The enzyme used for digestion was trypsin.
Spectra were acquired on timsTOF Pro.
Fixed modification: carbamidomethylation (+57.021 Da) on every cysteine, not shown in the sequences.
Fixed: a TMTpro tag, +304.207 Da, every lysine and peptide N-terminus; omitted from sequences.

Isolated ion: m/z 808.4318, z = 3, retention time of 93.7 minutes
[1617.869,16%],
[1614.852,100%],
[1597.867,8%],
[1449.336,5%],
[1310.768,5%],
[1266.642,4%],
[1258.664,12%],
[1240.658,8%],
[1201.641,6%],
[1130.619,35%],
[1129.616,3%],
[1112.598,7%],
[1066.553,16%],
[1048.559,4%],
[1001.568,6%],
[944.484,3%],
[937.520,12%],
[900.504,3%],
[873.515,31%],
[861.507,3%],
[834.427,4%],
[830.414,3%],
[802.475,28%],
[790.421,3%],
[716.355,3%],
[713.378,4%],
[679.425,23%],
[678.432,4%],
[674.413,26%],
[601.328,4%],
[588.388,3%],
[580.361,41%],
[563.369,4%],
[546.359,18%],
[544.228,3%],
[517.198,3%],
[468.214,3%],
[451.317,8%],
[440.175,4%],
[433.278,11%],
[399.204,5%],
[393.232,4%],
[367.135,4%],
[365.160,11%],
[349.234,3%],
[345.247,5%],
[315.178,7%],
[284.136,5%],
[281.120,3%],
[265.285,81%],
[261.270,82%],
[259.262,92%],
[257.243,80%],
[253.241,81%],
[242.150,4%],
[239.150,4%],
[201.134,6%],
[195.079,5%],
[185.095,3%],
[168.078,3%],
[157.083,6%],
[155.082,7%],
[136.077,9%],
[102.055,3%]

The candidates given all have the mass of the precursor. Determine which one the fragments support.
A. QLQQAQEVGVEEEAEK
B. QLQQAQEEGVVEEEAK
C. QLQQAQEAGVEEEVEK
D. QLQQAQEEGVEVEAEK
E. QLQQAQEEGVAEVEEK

Answer: C
How many b and y ions match? 9 for A, 8 for B, 14 for C, 9 for D and 10 for E.

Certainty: firm, 99%
Identified fragments: 102.055 Imm-E; 433.278 b1; 451.317 y1; 546.359 b2; 580.361 y2; 674.413 b3; 679.425 y3; 802.475 b4; 873.515 b5; 937.520 y5; 1001.568 b6; 1048.559 y6-H2O; 1066.553 y6; 1112.598 b7-H2O; 1130.619 b7; 1201.641 b8; 1240.658 b9-H2O; 1258.664 b9